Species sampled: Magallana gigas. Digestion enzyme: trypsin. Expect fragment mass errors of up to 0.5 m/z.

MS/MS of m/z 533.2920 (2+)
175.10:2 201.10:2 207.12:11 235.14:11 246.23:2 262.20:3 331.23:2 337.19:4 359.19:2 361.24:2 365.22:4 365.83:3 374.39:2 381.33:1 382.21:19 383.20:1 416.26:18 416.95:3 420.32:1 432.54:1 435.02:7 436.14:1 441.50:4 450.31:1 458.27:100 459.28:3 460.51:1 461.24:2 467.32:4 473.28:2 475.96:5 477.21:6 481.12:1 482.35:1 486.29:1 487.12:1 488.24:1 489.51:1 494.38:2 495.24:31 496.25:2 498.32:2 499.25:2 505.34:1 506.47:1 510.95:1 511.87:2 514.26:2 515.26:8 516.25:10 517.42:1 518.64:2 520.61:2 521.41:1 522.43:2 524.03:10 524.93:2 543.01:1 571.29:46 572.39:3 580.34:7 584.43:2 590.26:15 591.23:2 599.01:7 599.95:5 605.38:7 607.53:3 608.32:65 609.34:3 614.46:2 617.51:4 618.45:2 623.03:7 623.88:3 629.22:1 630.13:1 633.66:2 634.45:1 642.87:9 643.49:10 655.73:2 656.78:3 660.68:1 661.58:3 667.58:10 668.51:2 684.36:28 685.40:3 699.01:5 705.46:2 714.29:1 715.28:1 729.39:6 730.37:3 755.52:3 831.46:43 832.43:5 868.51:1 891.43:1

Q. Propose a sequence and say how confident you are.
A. SFFLLPGER
Conf.: 99%

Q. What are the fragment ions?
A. 458.27 y4; 608.32 b5; 571.29 y5; 831.46 y7; 495.24 b4; 684.36 y6; 382.21 b3; 416.26 y7(2+); 590.26 b5-18; 207.12 a2; 235.14 b2; 524.03 precursor-18(2+); 580.34 a5; 477.21 b4-18; 832.43 y7 iso1; 459.28 y4 iso1; 609.34 b5 iso1; 685.40 y6 iso1; 572.39 y5 iso1; 705.46 b6; 175.10 y1; 496.25 b4 iso1; 591.23 b5-18 iso1; 383.20 b3 iso1

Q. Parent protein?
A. Major vault protein (CGI_10024475, K1QQR1), residues 309 to 317.

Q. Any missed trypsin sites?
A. No missed cleavages.

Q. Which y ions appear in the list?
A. y1, y4, y5, y6 and y7.

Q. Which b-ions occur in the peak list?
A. b2, b3, b4, b5 and b6.